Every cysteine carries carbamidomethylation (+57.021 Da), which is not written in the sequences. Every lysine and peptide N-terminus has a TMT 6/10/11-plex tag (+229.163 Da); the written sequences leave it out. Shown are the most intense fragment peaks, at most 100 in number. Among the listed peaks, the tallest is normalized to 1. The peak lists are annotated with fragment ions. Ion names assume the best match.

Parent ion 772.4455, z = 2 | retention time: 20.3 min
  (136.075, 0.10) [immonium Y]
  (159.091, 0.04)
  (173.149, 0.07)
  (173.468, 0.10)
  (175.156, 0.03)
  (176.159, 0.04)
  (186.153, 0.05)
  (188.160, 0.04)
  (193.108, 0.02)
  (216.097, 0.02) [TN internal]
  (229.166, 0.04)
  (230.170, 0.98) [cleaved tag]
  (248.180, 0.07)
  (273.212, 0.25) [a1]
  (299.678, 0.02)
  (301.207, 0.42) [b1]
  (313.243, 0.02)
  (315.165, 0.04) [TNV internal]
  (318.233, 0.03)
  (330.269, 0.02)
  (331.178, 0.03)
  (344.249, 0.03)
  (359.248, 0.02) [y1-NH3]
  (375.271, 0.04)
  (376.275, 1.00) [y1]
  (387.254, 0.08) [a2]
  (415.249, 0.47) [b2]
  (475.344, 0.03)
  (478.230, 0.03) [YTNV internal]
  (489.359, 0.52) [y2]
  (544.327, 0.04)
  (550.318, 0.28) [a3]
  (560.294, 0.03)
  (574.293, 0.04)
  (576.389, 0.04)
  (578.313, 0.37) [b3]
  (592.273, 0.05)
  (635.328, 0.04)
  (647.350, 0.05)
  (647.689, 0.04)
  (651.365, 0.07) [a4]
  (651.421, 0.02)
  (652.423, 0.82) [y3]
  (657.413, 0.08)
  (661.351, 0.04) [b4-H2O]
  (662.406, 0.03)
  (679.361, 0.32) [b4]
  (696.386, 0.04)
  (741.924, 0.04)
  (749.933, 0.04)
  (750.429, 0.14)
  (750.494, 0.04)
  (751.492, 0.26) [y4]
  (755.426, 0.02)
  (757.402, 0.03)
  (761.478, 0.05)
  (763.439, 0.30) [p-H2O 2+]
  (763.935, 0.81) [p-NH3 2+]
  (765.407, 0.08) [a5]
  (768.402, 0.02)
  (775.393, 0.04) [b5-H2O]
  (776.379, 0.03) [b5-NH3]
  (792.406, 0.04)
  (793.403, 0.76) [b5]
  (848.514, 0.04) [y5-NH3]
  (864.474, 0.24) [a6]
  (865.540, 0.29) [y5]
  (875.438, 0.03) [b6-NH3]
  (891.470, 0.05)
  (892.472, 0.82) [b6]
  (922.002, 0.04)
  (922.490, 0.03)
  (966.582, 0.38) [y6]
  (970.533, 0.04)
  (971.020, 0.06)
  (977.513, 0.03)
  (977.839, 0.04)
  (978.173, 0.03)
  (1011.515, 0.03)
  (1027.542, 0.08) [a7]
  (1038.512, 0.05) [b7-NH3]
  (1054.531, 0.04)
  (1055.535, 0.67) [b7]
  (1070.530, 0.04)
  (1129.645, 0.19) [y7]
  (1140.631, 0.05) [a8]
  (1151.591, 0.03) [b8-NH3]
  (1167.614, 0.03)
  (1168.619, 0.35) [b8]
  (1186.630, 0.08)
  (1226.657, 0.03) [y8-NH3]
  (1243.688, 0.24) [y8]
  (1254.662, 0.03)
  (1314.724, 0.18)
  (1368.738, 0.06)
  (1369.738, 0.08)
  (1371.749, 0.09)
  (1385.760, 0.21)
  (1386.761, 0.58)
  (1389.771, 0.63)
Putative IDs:
1. ANYTNVYIK, 99%
Modified residues: only the fixed ones
Molecular formula: C66[13C]8H116N14[15N]2O19
Error: -3.1 ppm
Protein's organism: Chaetomium thermophilum

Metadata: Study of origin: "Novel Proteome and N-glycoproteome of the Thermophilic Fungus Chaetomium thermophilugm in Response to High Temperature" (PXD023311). Source species: Thermochaetoides thermophila. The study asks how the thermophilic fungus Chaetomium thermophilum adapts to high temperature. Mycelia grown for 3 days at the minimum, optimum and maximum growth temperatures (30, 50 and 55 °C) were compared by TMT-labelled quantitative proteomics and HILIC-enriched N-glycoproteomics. The sample: strain: CGMCC 3.17990; material: mycelium; medium: CCM medium; time: 3 days growth; temperature: 30, 50 and 55 °C mixed in one TMT set; fraction: 1. Digested with trypsin. Instrument and fragmentation method: Q Exactive Plus, HCD.